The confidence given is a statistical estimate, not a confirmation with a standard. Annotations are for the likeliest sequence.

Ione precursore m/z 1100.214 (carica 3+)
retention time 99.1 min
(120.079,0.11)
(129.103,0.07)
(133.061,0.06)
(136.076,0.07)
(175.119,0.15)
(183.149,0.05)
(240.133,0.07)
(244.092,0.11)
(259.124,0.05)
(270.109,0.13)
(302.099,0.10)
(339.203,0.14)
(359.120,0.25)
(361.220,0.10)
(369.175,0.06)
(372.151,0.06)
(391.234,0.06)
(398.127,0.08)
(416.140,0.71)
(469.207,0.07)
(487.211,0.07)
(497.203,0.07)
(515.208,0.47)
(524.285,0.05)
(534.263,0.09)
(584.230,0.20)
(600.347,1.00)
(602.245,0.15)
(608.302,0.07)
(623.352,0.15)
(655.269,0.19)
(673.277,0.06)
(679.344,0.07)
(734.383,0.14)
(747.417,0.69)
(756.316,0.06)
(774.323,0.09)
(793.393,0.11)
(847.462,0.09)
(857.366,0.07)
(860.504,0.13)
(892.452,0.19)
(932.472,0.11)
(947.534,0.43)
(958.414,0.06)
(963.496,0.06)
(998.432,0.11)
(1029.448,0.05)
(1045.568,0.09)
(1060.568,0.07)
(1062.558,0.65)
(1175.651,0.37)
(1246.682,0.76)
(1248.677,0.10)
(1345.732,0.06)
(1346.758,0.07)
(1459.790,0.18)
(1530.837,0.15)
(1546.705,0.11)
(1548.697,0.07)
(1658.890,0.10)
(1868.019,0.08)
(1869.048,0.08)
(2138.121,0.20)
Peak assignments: 175.119 (y1) | 361.220 (y3) | 600.347 (y6) | 747.417 (y7) | 860.504 (y8) | 947.534 (y9) | 1062.558 (y10) | 1175.651 (y11) | 1246.682 (y12) | 1345.732 (y13) | 1459.790 (y14) | 1530.837 (y15) | 1658.890 (y16) | 1869.048 (y18) | 2138.121 (y21) | 302.099 (b3) | 359.120 (b4) | 416.140 (b5) | 515.208 (b6) | 602.245 (b7) | 673.277 (b8) | 774.323 (b9) | 1060.568 (y21-H2O++) | 398.127 (b5-H2O) | 497.203 (b6-H2O) | 584.230 (b7-H2O) | 655.269 (b8-H2O) | 756.316 (b9-H2O) | 857.366 (b10-H2O) | 958.414 (b11-H2O) | 1029.448 (b12-H2O) | 240.133 (PAA internal) | 244.092 (ADG internal) | 270.109 (PGD internal) | 339.203 (PLQ internal) | 524.285 (PLQAN internal) | 608.302 (PGDPLQ internal) | 623.352 (PLQANV internal) | 120.079 (F immonium)
Possible sequences:
#1 (fo)-SADGGVSATTTANPGDPLQANVAIDSLFPAASVR (85%)
#2 S(fo)ADGGVSATTTANPGDPLQANVAIDSLFPAASVR (5%)
Modified residues: formylation on the N-terminus | Chemical formula: C140H224N40O52 | Theoretical neutral mass: 3297.6113 Da | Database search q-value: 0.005 | Organism: Candidatus Methylomirabilis | Residues the ladder does not order: S1-D3, T10-N13, P14-D16, P17-L18, P29-A31, S32-V33

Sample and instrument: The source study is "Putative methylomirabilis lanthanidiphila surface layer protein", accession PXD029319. The sample under study is from Candidatus Methylomirabilis lanthanidiphila. The study asks what gives Methylomirabilis lanthanidiphila its polygonal cell shape and identifies its surface layer (S-layer) protein. S-layer patches were enriched from an anaerobic methane-oxidizing bioreactor enrichment culture by SDS boiling and ultracentrifugation, then digested in solution and analysed by shotgun proteomics, including a check for glycosylation. The sample: material: enriched S-layer patches from bioreactor enrichment culture; medium: nitrite mineral medium with methane; extract: S-layer enrichment (SDS boiling, ultracentrifugation). Peptides were produced with trypsin as the protease. The spectra were recorded on Q Exactive.